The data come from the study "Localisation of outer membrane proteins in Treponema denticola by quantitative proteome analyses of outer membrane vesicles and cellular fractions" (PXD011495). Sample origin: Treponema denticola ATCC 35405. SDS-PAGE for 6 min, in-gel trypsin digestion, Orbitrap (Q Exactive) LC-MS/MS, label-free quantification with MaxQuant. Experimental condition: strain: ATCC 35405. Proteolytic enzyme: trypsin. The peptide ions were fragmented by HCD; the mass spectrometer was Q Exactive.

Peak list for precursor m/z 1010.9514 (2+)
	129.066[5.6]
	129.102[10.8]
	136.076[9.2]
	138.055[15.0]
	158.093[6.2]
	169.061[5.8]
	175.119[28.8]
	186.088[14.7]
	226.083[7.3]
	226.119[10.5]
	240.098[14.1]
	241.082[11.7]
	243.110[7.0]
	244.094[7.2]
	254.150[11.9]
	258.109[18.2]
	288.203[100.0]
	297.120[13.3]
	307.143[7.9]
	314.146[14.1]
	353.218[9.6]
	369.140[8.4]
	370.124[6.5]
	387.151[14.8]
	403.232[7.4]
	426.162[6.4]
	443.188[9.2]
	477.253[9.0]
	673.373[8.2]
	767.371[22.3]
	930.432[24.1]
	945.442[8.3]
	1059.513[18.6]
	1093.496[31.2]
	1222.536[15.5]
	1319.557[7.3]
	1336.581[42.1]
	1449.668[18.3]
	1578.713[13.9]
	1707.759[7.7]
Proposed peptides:
1) ANQEEINEYYSNYDIR (99%)
Formula: C87H125N23O33; Theoretical neutral mass: 2019.8810 Da; Matched intensity: 78%
Ions assigned:
175.119 y1 +R
288.203 y2 +I
403.232 y3 +D
767.371 y6 +SNY
930.432 y7 +Y
1093.496 y8 +Y
1222.536 y9 +E
1336.581 y10 +N
1449.668 y11 +I
1578.713 y12 +E
1707.759 y13 +E
186.088 b2 +AN
314.146 b3 +Q
443.188 b4 +E
1319.557 y10-NH3
169.061 b2-NH3
297.120 b3-NH3
426.162 b4-NH3
158.093 a2
226.083 internal NE-H2O
240.098 internal QE-H2O
243.110 internal NQ
244.094 internal NE
258.109 internal QE
369.140 internal QEE-H2O
387.151 internal QEE
136.076 immonium Y